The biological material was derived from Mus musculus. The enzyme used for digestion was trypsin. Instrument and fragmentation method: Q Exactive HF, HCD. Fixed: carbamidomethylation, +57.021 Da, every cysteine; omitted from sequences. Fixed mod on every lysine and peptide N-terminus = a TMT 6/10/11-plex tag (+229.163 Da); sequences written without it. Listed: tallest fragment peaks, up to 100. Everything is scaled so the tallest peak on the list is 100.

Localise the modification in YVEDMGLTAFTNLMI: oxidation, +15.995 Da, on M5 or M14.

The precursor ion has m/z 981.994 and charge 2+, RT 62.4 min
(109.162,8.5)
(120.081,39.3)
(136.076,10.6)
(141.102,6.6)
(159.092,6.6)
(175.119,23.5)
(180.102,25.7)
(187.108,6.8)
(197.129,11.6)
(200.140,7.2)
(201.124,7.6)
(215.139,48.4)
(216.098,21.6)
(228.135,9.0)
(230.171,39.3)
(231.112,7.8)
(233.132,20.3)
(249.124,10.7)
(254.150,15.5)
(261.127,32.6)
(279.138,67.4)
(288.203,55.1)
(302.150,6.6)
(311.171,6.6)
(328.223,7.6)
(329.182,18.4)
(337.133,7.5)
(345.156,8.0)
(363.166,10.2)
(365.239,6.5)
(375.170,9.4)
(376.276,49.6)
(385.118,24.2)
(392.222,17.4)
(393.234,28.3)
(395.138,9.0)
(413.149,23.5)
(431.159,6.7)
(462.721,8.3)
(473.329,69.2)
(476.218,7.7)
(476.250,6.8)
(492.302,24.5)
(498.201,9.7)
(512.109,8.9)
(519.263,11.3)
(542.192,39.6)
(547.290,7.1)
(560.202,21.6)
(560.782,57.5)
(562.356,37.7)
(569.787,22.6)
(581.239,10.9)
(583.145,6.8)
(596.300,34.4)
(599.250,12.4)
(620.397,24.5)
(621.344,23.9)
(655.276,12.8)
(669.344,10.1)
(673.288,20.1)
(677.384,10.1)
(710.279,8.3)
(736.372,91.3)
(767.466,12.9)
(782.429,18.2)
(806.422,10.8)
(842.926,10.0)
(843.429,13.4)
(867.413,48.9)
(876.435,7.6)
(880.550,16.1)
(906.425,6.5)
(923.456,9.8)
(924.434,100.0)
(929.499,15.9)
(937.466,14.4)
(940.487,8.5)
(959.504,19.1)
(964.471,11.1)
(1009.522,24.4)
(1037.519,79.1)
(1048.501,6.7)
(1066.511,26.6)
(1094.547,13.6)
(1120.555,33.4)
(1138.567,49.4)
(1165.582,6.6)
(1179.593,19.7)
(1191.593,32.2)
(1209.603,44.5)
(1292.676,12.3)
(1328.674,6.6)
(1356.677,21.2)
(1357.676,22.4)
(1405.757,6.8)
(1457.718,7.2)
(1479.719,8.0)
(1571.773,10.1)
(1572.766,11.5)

The site of modification is M14; the peptide is YVEDMGLTAFTNLM[Oxidation]I. Placement on M14 fits y2 at 279.138, b6 at 924.434 and b7 at 1037.519; placement on M5 does not.

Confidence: 99%
Annotated peaks: 279.138: y2 | 392.222: y3 | 393.234: b1 | 492.302: b2 | 621.344: b3 | 736.372: b4 | 867.413: b5 | 924.434: b6 | 1037.519: b7 | 1138.567: b8 | 1209.603: b9 | 1356.677: b10 | 1457.718: b11 | 1571.773: b12 | 215.139: y2-CH4SO | 261.127: y2-H2O | 328.223: y3-CH4SO | 906.425: b6-H2O | 1120.555: b8-H2O | 1191.593: b9-H2O | 365.239: a1 | 1009.522: a7 | 1328.674: a10 | 311.171: internal-TNL-H2O | 329.182: internal-TNL | 345.156: internal-FTN-H2O | 363.166: internal-FTN | 375.170: internal-NLM[Oxidation] | 476.218: internal-TNLM[Oxidation] | 476.250: internal-FTNL | 120.081: immonium F | 136.076: immonium Y | 230.171: intact tag | 1357.676: b10 M+1 | 1572.766: b12 M+1